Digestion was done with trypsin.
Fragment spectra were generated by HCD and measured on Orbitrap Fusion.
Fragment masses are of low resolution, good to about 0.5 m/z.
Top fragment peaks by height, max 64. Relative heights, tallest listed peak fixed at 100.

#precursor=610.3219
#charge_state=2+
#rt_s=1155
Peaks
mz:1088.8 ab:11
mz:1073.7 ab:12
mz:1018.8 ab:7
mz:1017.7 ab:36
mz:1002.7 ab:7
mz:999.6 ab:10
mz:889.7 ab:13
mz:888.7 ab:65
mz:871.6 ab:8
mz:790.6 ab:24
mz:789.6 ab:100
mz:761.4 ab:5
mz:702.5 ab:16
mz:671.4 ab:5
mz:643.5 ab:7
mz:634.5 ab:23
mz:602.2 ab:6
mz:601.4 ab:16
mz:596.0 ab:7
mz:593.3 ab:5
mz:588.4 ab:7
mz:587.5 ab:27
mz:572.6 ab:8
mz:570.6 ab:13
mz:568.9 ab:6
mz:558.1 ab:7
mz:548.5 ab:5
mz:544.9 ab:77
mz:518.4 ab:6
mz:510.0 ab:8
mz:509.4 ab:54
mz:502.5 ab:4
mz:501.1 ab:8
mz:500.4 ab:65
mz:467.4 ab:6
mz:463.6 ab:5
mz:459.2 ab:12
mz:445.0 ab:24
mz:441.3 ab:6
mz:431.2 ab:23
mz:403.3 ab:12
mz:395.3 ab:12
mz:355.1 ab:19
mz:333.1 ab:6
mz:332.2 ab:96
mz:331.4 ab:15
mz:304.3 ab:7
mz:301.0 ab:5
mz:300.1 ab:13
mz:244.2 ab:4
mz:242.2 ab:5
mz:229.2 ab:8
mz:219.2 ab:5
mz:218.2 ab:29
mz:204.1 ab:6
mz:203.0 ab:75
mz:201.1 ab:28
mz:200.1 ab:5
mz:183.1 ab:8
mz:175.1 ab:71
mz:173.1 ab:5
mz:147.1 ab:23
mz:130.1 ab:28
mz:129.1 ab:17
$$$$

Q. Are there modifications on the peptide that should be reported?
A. No, there is none to report.

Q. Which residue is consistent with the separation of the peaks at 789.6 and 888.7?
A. A residue mass of 99.1, that of valine (V), matches the observed gap of 99.1.

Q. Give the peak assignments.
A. 147.1 (y(1) +K), 218.2 (y(2) +A), 331.4 (y(3) +I), 459.2 (y(4) +K), 587.5 (y(5) +Q), 702.5 (y(6) +D), 789.6 (y(7) +S), 395.3 (y(7)++), 888.7 (y(8) +V), 445.0 (y(8)++), 1017.7 (y(9) +E), 509.4 (y(9)++), 1088.8 (y(10) +A), 544.9 (y(10)++), 203.0 (b(2) +MA), 332.2 (b(3) +E), 431.2 (b(4) +V), 518.4 (b(5) +S), 761.4 (b(7) +DQ), 1002.7 (b(9) +KI), 1073.7 (b(10) +A), 129.1 (y(1)-H2O), 130.1 (y(1)-NH3), 200.1 (y(2)-H2O), 201.1 (y(2)-NH3), 441.3 (y(4)-H2O), 999.6 (y(9)-H2O), 175.1 (a(2)), 304.3 (a(3)), 403.3 (a(4)), 500.4 (b(5)-H2O or y(9)-H2O++), 871.6 (b(8)-H2O or y(8)-NH3), 601.4 (parent-H2O++), 588.4 (y(5) 13C), 790.6 (y(7) 13C), 889.7 (y(8) 13C), 1018.8 (y(9) 13C)

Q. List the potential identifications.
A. MAEVSDQKIAK
Assignment confidence: very high

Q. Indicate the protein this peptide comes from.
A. Glutamyl-tRNA(Gln) amidotransferase subunit A (gatA, A9W748), residues 54 to 64.

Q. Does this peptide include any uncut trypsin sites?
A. Yes: after K8 (1 in all).